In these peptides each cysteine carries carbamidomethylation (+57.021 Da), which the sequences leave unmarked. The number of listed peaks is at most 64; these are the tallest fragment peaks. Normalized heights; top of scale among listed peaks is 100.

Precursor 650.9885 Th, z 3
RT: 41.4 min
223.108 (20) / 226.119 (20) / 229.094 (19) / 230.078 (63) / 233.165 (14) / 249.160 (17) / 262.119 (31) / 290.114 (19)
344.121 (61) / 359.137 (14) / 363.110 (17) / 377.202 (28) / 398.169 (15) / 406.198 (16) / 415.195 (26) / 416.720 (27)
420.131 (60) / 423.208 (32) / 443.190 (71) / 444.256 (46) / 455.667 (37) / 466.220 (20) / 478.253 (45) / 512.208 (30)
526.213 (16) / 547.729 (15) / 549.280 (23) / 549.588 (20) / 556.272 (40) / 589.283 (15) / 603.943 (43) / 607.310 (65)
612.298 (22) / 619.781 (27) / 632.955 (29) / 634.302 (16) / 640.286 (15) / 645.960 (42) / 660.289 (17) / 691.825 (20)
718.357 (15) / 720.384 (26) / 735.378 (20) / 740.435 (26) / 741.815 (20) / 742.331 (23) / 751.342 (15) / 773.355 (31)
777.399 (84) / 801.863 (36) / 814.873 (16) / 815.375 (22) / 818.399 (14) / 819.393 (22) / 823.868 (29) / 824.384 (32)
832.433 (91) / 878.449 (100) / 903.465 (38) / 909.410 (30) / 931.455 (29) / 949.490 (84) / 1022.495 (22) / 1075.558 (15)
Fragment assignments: 377.202 = y3 +TEK, 478.253 = y4 +T, 720.384 = y6 +LE, 777.399 = y7 +G, 878.449 = y8 +T, 949.490 = y9 +A, 230.078 = b2 +ND, 344.121 = b3 +N, 443.190 = b4 +V, 556.272 = b5 +I, 589.283 = y5-18, 415.195 = a4
Ranked matches:
* NDNVIFNNAATGLETTEK: almost certain, 99%
Modified residues: none
Chemical formula: C82H131N23O32
Calculated monoisotopic mass: 1949.9330 Da
Mass error: +5.4 ppm
Intensity explained: 32%
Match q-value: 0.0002
Source protein: Transferrin (LOC113509694, Q6UQ29)
Protein positions: 644-661
Species: Galleria mellonella
Precursor neutral mass: 1949.944 Da

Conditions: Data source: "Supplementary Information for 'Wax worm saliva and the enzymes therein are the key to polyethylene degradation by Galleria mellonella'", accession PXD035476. Sample species: Galleria mellonella. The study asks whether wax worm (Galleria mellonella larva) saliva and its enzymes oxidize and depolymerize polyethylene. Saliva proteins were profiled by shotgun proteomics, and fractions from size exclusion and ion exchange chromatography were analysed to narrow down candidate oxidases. Recorded for this sample: material: saliva; time: larva; medium: beeswax. Digestion protease: trypsin. Run on Q Exactive HF.